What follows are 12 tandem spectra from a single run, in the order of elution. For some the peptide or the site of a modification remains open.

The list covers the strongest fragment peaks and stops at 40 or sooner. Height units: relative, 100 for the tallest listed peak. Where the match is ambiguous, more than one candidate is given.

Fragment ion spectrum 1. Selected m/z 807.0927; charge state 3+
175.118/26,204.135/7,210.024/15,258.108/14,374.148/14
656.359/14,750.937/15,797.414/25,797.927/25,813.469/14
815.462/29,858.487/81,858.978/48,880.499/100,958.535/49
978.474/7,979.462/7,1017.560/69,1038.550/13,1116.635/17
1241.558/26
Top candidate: MNQESISQSIAIVHPITLSHGR picked at isotope +1
Est. probability: 0.70
Next best: M(ox)NLESISQSIAIVHPITLSHGR (0.20)
Another sequence also explains some of the peaks.
Peak assignments (best match):
175.118/26 (y1),204.135/7 (?),210.024/15 (?),258.108/14 (int QE),374.148/14 (b3)
656.359/14 (?),750.937/15 (y14^2),797.414/25 (?),797.927/25 (?),813.469/14 (?)
815.462/29 (?),858.487/81 (y16^2),858.978/48 (?),880.499/100 (y8),958.535/49 (y18^2)
978.474/7 (?),979.462/7 (?),1017.560/69 (y9),1038.550/13 (?),1116.635/17 (y10)
1241.558/26 (?)

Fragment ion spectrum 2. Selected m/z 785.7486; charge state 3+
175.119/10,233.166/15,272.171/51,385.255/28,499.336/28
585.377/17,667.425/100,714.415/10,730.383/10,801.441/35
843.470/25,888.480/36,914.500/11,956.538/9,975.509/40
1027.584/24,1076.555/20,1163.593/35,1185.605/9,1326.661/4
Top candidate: IMKDELILAYSTSSSETVLPR picked at isotope +2
Est. probability: 0.99
Next best: none found
Formula: C103H173N25O35S; Order taken from the database: I1-L6, T17-V18
Peak assignments:
175.119/10 (y1),233.166/15 (?),272.171/51 (y2),385.255/28 (y3),499.336/28 (?)
585.377/17 (y5),667.425/100 (?),714.415/10 (y6),730.383/10 (b6),801.441/35 (y7)
843.470/25 (b7),888.480/36 (y8),914.500/11 (?),956.538/9 (b8),975.509/40 (y9)
1027.584/24 (b9),1076.555/20 (y10),1163.593/35 (y11),1185.605/9 (?),1326.661/4 (y12)

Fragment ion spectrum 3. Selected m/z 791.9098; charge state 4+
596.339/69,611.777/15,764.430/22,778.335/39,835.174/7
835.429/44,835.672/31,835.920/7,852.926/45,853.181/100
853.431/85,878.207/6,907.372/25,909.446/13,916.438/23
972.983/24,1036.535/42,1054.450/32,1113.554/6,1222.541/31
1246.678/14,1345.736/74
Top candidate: GSVLVLHGASDPLVPKEQLPAFEDEMNAAK picked at isotope +2
Est. probability: 0.60
Next best: none found
Peak assignments:
596.339/69 (int PKEQL),611.777/15 (y11^2),764.430/22 (?),778.335/39 (y7),835.174/7 (?)
835.429/44 (?),835.672/31 (?),835.920/7 (?),852.926/45 (?),853.181/100 (?)
853.431/85 (?),878.207/6 (?),907.372/25 (y8),909.446/13 (y16^2),916.438/23 (?)
972.983/24 (?),1036.535/42 (b11),1054.450/32 (y9),1113.554/6 (?),1222.541/31 (y11)
1246.678/14 (b13),1345.736/74 (b14)

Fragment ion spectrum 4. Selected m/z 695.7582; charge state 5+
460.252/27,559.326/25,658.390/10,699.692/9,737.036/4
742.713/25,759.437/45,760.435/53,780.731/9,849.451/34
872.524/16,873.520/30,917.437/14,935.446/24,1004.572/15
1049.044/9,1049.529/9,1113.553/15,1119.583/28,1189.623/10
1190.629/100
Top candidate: LSFDKDAGTVTLEDNGIGMSREDVIAHLGTIAK picked at isotope +1
Est. probability: 0.55
Next best: LSFDKDAGTVTLEDN(deam)GIGMSREDVIAHLGTIAK (0.05)
The extra dalton could be deamidation or an isotope peak.
Peak assignments (best match):
460.252/27 (?),559.326/25 (?),658.390/10 (?),699.692/9 (y20^3),737.036/4 (?)
742.713/25 (y21^3),759.437/45 (?),760.435/53 (?),780.731/9 (?),849.451/34 (y16^2)
872.524/16 (?),873.520/30 (?),917.437/14 (b18^2),935.446/24 (b9),1004.572/15 (?)
1049.044/9 (y20^2),1049.529/9 (?),1113.553/15 (y21^2),1119.583/28 (?),1189.623/10 (?)
1190.629/100 (?)

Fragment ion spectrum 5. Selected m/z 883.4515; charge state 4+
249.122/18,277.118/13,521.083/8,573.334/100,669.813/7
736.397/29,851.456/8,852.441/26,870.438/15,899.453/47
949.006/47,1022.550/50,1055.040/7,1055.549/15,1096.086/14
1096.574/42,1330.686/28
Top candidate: EFITEHLPQNEFFGESVRDKLIYYPTVTR picked at isotope +2
Est. probability: 0.85
Next best: none found
Formula: C163H242N40O48; Order taken from the database: E1-F2, I3-L7, P8-E11, G14-I22, P25-R29
Peak assignments:
249.122/18 (a2),277.118/13 (b2),521.083/8 (?),573.334/100 (y5),669.813/7 (b11^2)
736.397/29 (y6),851.456/8 (?),852.441/26 (b7-18),870.438/15 (b7),899.453/47 (y7)
949.006/47 (y16^2),1022.550/50 (y17^2),1055.040/7 (?),1055.549/15 (?),1096.086/14 (y18^2)
1096.574/42 (?),1330.686/28 (?)

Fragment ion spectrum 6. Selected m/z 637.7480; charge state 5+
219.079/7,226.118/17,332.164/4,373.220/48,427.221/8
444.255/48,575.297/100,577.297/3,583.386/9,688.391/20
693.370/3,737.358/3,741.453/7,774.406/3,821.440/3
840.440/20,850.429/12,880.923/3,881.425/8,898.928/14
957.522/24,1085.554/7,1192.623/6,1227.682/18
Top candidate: KILEVSATDIENTQLDGKPLTDLLMAPTR picked at isotope +2
Est. probability: 0.85
Next best: none found
Formula: C138H236N36O47S; Order taken from the database: K1-V5, S6-A7, T8-D9, I10-K18, P19-L23, P27-R29
Peak assignments:
219.079/7 (?),226.118/17 (?),332.164/4 (?),373.220/48 (y3),427.221/8 (int PLTD)
444.255/48 (y4),575.297/100 (y5),577.297/3 (?),583.386/9 (b5),688.391/20 (y6)
693.370/3 (?),737.358/3 (?),741.453/7 (b7),774.406/3 (?),821.440/3 (?)
840.440/20 (?),850.429/12 (?),880.923/3 (?),881.425/8 (?),898.928/14 (?)
957.522/24 (b9),1085.554/7 (?),1192.623/6 (?),1227.682/18 (y11)

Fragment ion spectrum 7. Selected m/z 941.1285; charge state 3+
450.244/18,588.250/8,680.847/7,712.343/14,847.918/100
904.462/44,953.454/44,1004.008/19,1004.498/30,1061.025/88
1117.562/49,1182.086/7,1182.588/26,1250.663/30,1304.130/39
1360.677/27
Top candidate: ITDEELNQAIGTIAQRN(deam)GMSLDQFR
Est. probability: 0.90
Next best: none found
Formula: C118H193N35O43S; Order taken from the database: I1-T2, D3-E4, Q8-A9, G11-I13, A14-N17, G18-D22, Q23-R25
Peak assignments:
450.244/18 (y3),588.250/8 (b5),680.847/7 (?),712.343/14 (y12^2),847.918/100 (y15^2)
904.462/44 (y16^2),953.454/44 (y8),1004.008/19 (y18^2),1004.498/30 (?),1061.025/88 (y19^2)
1117.562/49 (y20^2),1182.086/7 (y21^2),1182.588/26 (?),1250.663/30 (?),1304.130/39 (y23^2)
1360.677/27 (?)

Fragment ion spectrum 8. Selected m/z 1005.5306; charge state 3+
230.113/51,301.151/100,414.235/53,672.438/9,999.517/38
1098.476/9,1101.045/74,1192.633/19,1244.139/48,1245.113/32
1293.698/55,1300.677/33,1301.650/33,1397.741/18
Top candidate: TQAIISAKPATEADWHTEYLDAILSIR picked at isotope +1
Est. probability: 0.90
Next best: none found
Formula: C135H213N35O43; Order taken from the database: T1-Q2, S6-K8, P9-D14, W15-H16, T17-D21, A22-R27
Peak assignments:
230.113/51 (b2),301.151/100 (b3),414.235/53 (b4),672.438/9 (y6),999.517/38 (precursor-17^3)
1098.476/9 (?),1101.045/74 (y19^2),1192.633/19 (?),1244.139/48 (y22^2),1245.113/32 (?)
1293.698/55 (y11),1300.677/33 (y23^2),1301.650/33 (?),1397.741/18 (b14)

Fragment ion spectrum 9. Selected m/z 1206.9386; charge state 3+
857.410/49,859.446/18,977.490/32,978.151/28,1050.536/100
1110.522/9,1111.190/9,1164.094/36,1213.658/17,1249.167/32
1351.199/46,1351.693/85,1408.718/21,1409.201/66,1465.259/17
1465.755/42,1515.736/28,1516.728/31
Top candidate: SAESAELLDGFAVNIPGEVPLFVNEDRSDEKLR picked at isotope +2
Est. probability: 0.90
Next best: none found
Formula: C158H250N42O55; Order taken from the database: S1-L7, G10-F11, N14-I15, P16-V19, P20-R33
Peak assignments:
857.410/49 (?),859.446/18 (y14^2),977.490/32 (?),978.151/28 (?),1050.536/100 (y18^2)
1110.522/9 (?),1111.190/9 (?),1164.094/36 (y20^2),1213.658/17 (y21^2),1249.167/32 (y22^2)
1351.199/46 (y24^2),1351.693/85 (y24^2 iso1),1408.718/21 (y25^2),1409.201/66 (?),1465.259/17 (y26^2)
1465.755/42 (y26^2 iso1),1515.736/28 (?),1516.728/31 (?)

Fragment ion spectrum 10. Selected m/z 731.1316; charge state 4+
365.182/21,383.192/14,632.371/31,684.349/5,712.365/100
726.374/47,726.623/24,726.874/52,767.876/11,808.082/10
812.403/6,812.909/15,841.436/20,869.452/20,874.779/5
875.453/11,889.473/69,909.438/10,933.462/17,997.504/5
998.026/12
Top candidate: QGLTVEDALKELAEPATQHPEVELFR picked at isotope +1
Est. probability: 0.90
Next best: none found
Formula: C129H206N34O43; Order taken from the database: Q1-L3, T4-V5, E6-L9, E11-L12, A13-E14, P15-H19, P20-R26
Peak assignments:
365.182/21 (?),383.192/14 (b4-17),632.371/31 (?),684.349/5 (?),712.365/100 (y12^2)
726.374/47 (precursor-18^4),726.623/24 (precursor-17^4),726.874/52 (precursor-17^4 iso1),767.876/11 (y13-18^2),808.082/10 (y21^3)
812.403/6 (y14^2),812.909/15 (y14^2 iso1),841.436/20 (?),869.452/20 (?),874.779/5 (y23^3)
875.453/11 (b17-17^2),889.473/69 (y7),909.438/10 (?),933.462/17 (y16^2),997.504/5 (y17^2)
998.026/12 (?)

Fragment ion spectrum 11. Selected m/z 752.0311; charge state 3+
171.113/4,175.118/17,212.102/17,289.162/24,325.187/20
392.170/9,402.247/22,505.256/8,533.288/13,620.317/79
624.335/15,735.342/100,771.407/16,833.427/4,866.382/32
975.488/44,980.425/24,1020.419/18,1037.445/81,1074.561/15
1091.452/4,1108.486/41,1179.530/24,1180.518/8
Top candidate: LGEPNLFFGVAAGNMDSMINR picked at isotope +1
Est. probability: 0.99
Next best: none found
Formula: C98H153N27O30S2; Order taken from the database: L1-G2, E3-L6, F8-G9
Peak assignments:
171.113/4 (b2),175.118/17 (y1),212.102/17 (int PN),289.162/24 (y2),325.187/20 (int PNL)
392.170/9 (?),402.247/22 (y3),505.256/8 (?),533.288/13 (y4),620.317/79 (y5)
624.335/15 (b6),735.342/100 (y6),771.407/16 (b7),833.427/4 (?),866.382/32 (y7)
975.488/44 (b9),980.425/24 (y8),1020.419/18 (y9-17),1037.445/81 (y9),1074.561/15 (b10)
1091.452/4 (y10-17),1108.486/41 (y10),1179.530/24 (y11),1180.518/8 (?)

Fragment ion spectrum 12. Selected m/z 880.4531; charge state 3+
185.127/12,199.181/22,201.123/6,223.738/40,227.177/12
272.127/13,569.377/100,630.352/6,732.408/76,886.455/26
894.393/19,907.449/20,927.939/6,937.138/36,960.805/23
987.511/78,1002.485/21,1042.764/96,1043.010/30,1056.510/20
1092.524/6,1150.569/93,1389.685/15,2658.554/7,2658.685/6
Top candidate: AAEVLVKEGFDVMVYTSDDPIIAR picked at isotope +1
Est. probability: 0.90
Next best: none found
Formula: C118H188N28O38S; Order taken from the database: A1-E3, V4-M13, S17-D19, P20-R24
Peak assignments:
185.127/12 (int IA),199.181/22 (int II-28),201.123/6 (?),223.738/40 (?),227.177/12 (int II)
272.127/13 (b3),569.377/100 (y5),630.352/6 (?),732.408/76 (?),886.455/26 (y8)
894.393/19 (?),907.449/20 (?),927.939/6 (?),937.138/36 (?),960.805/23 (?)
987.511/78 (y9),1002.485/21 (?),1042.764/96 (?),1043.010/30 (?),1056.510/20 (?)
1092.524/6 (?),1150.569/93 (y10),1389.685/15 (b13),2658.554/7 (?),2658.685/6 (?)

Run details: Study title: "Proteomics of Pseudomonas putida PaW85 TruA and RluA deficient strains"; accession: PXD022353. Organism(s): Pseudomonas putida KT2440. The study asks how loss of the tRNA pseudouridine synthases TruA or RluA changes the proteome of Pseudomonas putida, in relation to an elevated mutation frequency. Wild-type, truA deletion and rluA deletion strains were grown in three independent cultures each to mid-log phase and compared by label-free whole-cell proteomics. Experimental condition: strain: PaW85 (KT2440 isogenic); material: whole cells; genotype: wild type; medium: M9 glucose + casamino acids; time: mid-log phase. Digestion: trypsin. Instrument: LTQ Orbitrap XL.